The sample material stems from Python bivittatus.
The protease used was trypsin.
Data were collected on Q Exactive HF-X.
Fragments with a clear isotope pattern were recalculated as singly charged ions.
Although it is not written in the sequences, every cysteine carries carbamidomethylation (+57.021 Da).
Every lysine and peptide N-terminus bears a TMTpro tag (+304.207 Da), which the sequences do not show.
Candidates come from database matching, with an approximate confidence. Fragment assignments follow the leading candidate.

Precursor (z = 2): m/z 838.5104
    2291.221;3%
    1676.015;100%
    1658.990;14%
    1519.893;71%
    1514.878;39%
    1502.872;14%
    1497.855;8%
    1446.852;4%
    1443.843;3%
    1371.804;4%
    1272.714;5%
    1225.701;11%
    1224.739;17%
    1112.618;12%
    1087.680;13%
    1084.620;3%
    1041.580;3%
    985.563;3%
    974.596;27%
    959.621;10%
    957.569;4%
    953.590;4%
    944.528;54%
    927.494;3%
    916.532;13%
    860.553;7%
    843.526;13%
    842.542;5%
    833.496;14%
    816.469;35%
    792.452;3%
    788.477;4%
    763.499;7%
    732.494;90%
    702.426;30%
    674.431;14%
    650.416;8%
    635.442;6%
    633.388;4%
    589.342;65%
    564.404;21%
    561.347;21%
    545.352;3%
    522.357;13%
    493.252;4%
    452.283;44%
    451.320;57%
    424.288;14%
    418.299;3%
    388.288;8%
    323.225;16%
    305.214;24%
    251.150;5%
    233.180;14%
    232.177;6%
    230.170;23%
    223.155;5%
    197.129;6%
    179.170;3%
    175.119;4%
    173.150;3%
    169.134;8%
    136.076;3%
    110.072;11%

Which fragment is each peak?
451.320 [y1 +K] | 564.404 [y2 +L] | 635.442 [y3 +A] | 732.494 [y4 +P] | 860.553 [y5 +Q] | 974.596 [y6 +N] | 1087.680 [y7 +I] | 1224.739 [y8 +H] | 452.283 [b1 +F] | 589.342 [b2 +H] | 702.426 [b3 +I] | 816.469 [b4 +N] | 944.528 [b5 +Q] | 1041.580 [b6 +P] | 1112.618 [b7 +A] | 1225.701 [b8 +L] | 843.526 [y5-NH3] | 957.569 [y6-NH3] | 927.494 [b5-NH3] | 424.288 [a1] | 561.347 [a2] | 674.431 [a3] | 788.477 [a4] | 916.532 [a5] | 1084.620 [a7] | 1676.015 [parent] | 223.155 [int. HI-CO] | 251.150 [int. HI] | 493.252 [int. HINQ] | 110.072 [Imm-H] | 305.214 [cleaved tag]

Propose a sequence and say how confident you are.
FHINQPALK 99%

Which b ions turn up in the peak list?
b1, b2, b3, b4, b5, b6, b7 and b8.

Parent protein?
Outer mitochondrial transmembrane helix translocase (ATAD1, A0A9F2KU44), residues 130 to 138.